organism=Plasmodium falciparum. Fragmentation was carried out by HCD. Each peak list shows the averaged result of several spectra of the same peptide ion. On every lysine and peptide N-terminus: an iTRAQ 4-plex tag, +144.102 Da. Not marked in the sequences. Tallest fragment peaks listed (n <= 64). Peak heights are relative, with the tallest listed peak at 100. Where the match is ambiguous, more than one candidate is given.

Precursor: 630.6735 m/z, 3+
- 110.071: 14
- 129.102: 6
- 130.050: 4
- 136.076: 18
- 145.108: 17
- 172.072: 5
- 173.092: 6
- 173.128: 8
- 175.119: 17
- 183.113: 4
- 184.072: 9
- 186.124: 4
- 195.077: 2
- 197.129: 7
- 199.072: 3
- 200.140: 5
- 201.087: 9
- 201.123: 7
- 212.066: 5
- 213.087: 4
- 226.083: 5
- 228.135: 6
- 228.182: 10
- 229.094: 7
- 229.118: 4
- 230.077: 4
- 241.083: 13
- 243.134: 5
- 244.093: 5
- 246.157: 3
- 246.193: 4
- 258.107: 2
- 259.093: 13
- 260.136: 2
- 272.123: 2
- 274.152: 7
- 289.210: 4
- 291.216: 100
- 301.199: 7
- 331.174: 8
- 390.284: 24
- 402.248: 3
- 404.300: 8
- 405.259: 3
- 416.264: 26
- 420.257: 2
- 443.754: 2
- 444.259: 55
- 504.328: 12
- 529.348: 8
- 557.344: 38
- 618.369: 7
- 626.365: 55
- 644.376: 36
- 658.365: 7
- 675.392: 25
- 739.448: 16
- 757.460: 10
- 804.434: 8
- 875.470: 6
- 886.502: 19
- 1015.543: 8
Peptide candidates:
#1 EGLISIEEAEGNNVK, high
PTMs: only the fixed ones
Calculated mass: 1888.9986 Da
Stretches of unproven order: none
Annotation:
y1 291.216
b5-H2O 626.365
b3 444.259
b4 557.344
b5 644.376
a3 416.264
y5 675.392
y2 390.284
b7 886.502
tag ion 145.108
b6-H2O 739.448
int(EE-H2O) 241.083
int(EE) 259.093
y3 504.328
b6 757.460
int(EA) 201.087
y6 804.434
a4 529.348
b8 1015.543
int(IS-CO) 173.128
b2 331.174
y5-NH3 658.365
int(IS) 201.123
b1 274.152
y4 618.369
int(NN) 229.094
int(EA-CO) 173.092
y7 875.470
int(GN) 172.072
int(IE) 243.134
int(IS-H2O) 183.113
a1 246.157
int(AEG) 258.107